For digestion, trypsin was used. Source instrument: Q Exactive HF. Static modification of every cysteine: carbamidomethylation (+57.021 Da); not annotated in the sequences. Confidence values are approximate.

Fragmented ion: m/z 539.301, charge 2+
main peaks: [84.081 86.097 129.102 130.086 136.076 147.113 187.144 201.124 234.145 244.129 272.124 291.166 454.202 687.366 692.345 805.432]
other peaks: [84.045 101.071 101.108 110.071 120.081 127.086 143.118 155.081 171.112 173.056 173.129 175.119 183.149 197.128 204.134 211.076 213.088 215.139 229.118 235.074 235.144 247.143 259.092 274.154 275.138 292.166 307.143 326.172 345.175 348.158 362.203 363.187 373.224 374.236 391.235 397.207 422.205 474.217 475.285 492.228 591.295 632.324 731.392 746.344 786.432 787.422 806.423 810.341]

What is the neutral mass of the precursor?
1076.587 Da, where the mass equals 2 times (m/z − 1.00728).

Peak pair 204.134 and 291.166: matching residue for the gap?
Measured gap 87.032 versus residue mass 87.032: a match to serine (S).

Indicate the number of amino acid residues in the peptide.
10 amino acid residues.

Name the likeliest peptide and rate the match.
KYVPDLASGK [99%]

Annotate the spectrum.
y1 +K = 147.113; y2 +G = 204.134; y3 +S = 291.166; y4 +A = 362.203; y5 +L = 475.285; y7 +PD = 687.366; y8 +V = 786.432; b2 +KY = 292.166; b3 +V = 391.235; y1-H2O = 129.102; y1-NH3 = 130.086; y4-NH3 = 345.175; b2-H2O = 274.154; b2-NH3 = 275.138; b3-H2O = 373.224; a1 = 101.108; int(PDL) = 326.172; int(PDLA) = 397.207; imm(K-NH3) = 84.081; imm(L/I) = 86.097; imm(Y) = 136.076